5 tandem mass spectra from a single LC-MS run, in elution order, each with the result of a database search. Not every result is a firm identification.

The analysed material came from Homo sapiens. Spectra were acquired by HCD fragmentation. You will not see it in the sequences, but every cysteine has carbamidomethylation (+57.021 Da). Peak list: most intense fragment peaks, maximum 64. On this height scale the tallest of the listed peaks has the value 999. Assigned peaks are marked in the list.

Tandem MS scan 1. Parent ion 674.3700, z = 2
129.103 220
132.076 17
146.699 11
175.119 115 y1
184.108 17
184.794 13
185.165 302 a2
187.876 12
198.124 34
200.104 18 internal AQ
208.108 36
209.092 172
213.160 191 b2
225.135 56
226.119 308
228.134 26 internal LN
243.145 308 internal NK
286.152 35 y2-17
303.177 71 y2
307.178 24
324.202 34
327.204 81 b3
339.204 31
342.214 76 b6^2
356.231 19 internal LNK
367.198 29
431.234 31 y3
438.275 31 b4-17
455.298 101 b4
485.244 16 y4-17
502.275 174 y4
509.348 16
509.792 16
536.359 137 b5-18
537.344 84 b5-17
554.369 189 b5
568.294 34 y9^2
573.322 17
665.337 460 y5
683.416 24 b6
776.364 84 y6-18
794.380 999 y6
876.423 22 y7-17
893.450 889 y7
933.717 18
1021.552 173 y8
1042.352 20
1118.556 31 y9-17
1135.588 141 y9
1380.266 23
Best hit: VLNKVEYAQQR
Confidence: firm, 99%
Modified residues: none; Chemical formula: C59H98N18O18; Precursor neutral mass: 1346.725 Da

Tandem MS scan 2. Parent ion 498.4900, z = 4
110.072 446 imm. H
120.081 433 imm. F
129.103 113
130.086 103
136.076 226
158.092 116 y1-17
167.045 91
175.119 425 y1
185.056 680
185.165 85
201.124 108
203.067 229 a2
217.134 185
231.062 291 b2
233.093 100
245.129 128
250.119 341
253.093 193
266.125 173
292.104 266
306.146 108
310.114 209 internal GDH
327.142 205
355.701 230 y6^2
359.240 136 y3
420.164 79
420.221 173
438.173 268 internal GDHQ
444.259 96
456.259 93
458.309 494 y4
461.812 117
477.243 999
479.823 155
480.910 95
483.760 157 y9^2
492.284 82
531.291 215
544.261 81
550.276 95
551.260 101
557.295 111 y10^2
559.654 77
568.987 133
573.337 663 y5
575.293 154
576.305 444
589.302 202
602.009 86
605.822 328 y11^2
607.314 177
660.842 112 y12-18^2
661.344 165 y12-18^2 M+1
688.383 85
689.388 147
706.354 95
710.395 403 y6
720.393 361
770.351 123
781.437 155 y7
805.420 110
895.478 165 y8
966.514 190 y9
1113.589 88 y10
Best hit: DDIGDHQPFANAHDVLAR
Confidence: firm, 99%
Modified residues: none; Chemical formula: C85H127N27O29; Precursor neutral mass: 1989.931 Da

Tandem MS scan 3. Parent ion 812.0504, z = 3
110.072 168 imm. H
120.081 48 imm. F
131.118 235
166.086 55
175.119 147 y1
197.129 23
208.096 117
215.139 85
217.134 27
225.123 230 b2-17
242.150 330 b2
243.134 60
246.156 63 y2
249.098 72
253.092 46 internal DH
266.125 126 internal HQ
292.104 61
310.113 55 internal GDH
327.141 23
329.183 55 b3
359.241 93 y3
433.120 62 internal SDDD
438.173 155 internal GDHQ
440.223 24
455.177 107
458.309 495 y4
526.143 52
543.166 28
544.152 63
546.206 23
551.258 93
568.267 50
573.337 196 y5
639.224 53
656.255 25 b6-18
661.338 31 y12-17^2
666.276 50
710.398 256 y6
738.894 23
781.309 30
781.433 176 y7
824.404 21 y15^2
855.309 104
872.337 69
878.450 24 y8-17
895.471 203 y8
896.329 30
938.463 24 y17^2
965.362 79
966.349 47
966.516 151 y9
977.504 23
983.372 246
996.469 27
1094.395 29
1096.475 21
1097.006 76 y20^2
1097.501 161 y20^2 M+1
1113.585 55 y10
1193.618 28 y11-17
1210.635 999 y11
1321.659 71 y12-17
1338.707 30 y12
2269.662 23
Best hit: IQSDDDIGDHQPFANAHDVLAR
Confidence: firm, 99%
Modified residues: none; Chemical formula: C103H156N32O37; Precursor neutral mass: 2433.129 Da

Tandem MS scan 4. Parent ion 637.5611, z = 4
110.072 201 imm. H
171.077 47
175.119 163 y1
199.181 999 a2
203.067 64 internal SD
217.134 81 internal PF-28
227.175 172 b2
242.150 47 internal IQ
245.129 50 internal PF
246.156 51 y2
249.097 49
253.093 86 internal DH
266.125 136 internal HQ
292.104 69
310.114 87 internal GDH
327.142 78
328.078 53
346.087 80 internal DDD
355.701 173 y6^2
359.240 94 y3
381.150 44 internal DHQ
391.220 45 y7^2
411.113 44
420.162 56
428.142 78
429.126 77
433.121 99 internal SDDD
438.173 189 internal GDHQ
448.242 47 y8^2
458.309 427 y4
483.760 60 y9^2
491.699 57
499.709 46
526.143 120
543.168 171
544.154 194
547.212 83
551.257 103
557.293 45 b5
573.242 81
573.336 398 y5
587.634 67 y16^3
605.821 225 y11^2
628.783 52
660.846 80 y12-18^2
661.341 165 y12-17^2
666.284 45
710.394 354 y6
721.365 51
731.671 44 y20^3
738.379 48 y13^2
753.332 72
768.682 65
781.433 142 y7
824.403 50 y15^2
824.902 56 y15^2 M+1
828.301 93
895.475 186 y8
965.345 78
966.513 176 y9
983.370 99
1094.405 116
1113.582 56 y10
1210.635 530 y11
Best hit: LIQSDDDIGDHQPFANAHDVLAR
Confidence: firm, 99%
Modified residues: none; Chemical formula: C109H167N33O38; Precursor neutral mass: 2546.215 Da

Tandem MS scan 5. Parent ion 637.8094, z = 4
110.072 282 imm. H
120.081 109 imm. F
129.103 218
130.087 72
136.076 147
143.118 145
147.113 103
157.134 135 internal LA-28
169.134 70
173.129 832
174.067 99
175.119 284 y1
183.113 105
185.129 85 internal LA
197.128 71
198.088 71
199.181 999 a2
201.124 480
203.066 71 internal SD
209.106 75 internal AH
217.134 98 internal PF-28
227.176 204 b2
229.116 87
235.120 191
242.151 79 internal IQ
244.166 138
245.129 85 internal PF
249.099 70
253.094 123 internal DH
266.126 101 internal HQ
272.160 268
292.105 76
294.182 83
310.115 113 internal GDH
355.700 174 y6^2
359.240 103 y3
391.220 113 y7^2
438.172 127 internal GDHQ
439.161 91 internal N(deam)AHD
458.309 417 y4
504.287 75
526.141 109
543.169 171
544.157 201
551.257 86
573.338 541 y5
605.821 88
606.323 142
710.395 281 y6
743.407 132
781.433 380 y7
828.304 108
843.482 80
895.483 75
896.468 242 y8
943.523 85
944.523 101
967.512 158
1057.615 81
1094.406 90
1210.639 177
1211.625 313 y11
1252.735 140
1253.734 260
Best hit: LIQSDDDIGDHQPFAN(deam)AHDVLAR
Confidence: fair, 65%
Alternative assignments: LIQSDDDIGDHQPFANAHDVLAR selected as M+1 [speculative, 15%]; LIQSDDDIGDHQ(deam)PFANAHDVLAR [speculative, 5%]; LIQ(deam)SDDDIGDHQPFANAHDVLAR [speculative, 5%]
Precursor neutral mass: 2547.208 Da